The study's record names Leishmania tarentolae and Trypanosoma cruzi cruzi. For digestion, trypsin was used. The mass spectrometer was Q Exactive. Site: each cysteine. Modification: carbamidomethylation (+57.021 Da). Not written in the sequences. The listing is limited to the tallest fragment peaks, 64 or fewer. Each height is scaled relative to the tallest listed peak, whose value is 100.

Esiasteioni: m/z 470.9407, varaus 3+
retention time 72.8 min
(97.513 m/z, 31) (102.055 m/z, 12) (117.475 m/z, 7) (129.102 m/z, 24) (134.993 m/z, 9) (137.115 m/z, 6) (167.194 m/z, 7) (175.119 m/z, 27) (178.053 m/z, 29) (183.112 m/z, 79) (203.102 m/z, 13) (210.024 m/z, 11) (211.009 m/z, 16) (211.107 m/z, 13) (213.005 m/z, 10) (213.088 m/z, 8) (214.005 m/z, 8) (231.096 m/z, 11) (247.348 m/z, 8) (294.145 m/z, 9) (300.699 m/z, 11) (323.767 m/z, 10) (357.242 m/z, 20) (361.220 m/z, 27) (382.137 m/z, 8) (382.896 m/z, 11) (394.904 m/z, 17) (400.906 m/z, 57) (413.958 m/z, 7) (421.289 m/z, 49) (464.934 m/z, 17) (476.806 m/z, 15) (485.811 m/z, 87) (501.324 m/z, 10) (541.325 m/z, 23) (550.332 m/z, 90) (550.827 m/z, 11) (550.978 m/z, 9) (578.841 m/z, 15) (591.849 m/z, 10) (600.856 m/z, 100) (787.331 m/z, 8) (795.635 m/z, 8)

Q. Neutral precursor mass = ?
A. Using (m/z − 1.00728) × 3, the mass is 1409.800 Da.

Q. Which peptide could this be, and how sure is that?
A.
  (pyro)-QVTEEKLVAVRR, probability 99%

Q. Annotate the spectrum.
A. imm(E) 102.055 | y1 175.119 | a2 183.112 | int. TE-CO 203.102 | b2 211.107 | int. TE-H2O 213.088 | int. TE 231.096 | b3-H2O 294.145 | y5++ 300.699 | y6++ 357.242 | y10+++ 400.906 | y7++ 421.289 | p-H2O+++ 464.934 | y8-H2O++ 476.806 | y8++ 485.811 | y4 501.324 | y9-H2O++ 541.325 | y9++ 550.332 | y10-H2O++ 591.849 | y10++ 600.856